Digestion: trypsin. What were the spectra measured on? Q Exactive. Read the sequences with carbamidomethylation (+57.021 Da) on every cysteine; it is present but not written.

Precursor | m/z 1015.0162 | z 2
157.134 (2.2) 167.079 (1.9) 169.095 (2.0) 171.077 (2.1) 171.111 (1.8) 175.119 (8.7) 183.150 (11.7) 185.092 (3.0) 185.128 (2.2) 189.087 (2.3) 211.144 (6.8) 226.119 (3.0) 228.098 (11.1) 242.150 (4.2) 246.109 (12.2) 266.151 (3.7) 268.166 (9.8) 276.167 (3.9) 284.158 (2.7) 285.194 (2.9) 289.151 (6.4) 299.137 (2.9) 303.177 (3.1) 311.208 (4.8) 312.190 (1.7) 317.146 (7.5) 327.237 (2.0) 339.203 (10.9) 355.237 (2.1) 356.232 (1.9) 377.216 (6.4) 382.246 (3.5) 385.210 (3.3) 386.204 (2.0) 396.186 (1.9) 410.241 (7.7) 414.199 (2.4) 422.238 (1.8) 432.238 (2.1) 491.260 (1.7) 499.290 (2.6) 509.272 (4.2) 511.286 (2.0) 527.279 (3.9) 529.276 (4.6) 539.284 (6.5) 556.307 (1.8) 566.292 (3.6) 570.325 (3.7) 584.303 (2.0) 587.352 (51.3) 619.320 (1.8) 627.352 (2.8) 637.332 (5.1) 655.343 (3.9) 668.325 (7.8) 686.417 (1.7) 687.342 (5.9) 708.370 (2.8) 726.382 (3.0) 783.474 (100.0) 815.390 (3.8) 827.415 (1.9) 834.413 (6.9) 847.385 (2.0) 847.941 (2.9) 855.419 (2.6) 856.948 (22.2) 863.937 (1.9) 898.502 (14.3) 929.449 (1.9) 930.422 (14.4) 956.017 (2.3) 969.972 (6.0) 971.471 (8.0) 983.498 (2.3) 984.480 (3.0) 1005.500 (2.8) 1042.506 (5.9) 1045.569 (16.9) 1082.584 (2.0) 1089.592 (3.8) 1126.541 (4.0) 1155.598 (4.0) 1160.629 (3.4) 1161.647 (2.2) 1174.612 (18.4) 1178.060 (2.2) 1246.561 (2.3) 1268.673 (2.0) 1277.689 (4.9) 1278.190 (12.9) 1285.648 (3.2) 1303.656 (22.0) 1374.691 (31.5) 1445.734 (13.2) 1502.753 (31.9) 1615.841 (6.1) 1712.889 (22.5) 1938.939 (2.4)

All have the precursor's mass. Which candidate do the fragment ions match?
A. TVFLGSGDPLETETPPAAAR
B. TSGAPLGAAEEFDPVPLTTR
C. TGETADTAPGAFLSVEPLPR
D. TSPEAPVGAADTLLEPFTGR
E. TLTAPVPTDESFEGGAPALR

B, peptide TSGAPLGAAEEFDPVPLTTR. The counts of b and y ions that match are 3 for A, 26 for B, 1 for C, 2 for D and 1 for E.

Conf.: 99%
Interpreted peaks: 175.119 = y1+; 276.167 = y2+; 377.216 = y3+; 587.352 = y5+; 686.417 = y6+; 783.474 = y7+; 898.502 = y8+; 1045.569 = y9+; 1174.612 = y10+; 1303.656 = y11+; 1374.691 = y12+; 1445.734 = y13+; 1502.753 = y14+; 1615.841 = y15+; 1712.889 = y16+; 856.948 = y16++; 189.087 = b2+; 246.109 = b3+; 317.146 = b4+; 414.199 = b5+; 527.279 = b6+; 584.303 = b7+; 655.343 = b8+; 726.382 = b9+; 855.419 = b10+; 1246.561 = b13+; 570.325 = y5-NH3+; 1285.648 = y11-H2O+; 847.941 = y16-H2O++; 171.077 = b2-H2O+; 228.098 = b3-H2O+; 299.137 = b4-H2O+; 396.186 = b5-H2O+; 509.272 = b6-H2O+; 566.292 = b7-H2O+; 637.332 = b8-H2O+; 708.370 = b9-H2O+; 289.151 = a4+; 386.204 = a5+; 499.290 = a6+; 556.307 = a7+; 627.352 = a8+; 183.150 = internal PL-CO; 211.144 = internal PL; 226.119 = internal GAP; 242.150 = internal LGA; 268.166 = internal PLG; 312.190 = internal PLT; 339.203 = internal GAPL; 410.241 = internal PLGAA; 539.284 = internal PLGAAE